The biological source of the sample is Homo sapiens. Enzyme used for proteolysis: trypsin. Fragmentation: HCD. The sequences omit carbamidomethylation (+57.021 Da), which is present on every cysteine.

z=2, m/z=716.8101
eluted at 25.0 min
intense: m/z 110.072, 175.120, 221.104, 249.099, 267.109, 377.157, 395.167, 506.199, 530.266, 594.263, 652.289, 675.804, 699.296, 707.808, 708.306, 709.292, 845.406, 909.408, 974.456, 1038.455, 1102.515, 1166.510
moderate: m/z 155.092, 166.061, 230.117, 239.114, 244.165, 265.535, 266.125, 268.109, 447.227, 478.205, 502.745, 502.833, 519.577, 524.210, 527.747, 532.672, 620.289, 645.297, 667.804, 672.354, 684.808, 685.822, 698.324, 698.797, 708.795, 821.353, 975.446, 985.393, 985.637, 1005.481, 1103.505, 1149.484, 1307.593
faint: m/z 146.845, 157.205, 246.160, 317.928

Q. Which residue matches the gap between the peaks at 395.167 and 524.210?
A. The difference is 129.043, which corresponds to glutamate (E), residue mass 129.043.

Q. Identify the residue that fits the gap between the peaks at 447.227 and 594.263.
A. The distance between the peaks is 147.036, which fits the residue mass of methionine (M) with oxidation, 147.035.

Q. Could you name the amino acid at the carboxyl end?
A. Arginine, R.

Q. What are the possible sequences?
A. EHQESLDM[Oxidation]NSAR, 99%

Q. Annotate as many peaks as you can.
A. y1 = 175.120; y4 = 447.227; y5 = 594.263; y6 = 709.292; y8 = 909.408; y9 = 1038.455; y10 = 1166.510; y11^2+ = 652.289; b2 = 267.109; b3 = 395.167; b4 = 524.210; y5-64 = 530.266; y6-64 = 645.297; y8-64 = 845.406; y9-64 = 974.456; y10-64 = 1102.515; y10-17 = 1149.484; y11-64^2+ = 620.289; b2-18 = 249.099; b3-18 = 377.157; b4-18 = 506.199; a2 = 239.114; precursor-64^2+ = 684.808; precursor-18^2+ = 707.808; internal-HQ = 266.125; imm(H) = 110.072; precursor-18^2+ iso1 = 708.306

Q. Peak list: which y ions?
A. y1, y4, y5, y6, y8, y9, y10 and y11.

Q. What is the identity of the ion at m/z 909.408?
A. The signal at m/z 909.408 is annotated y8: the last 8 residues (SLDMNSAR), charge 1+.

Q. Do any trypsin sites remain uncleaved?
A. None were missed.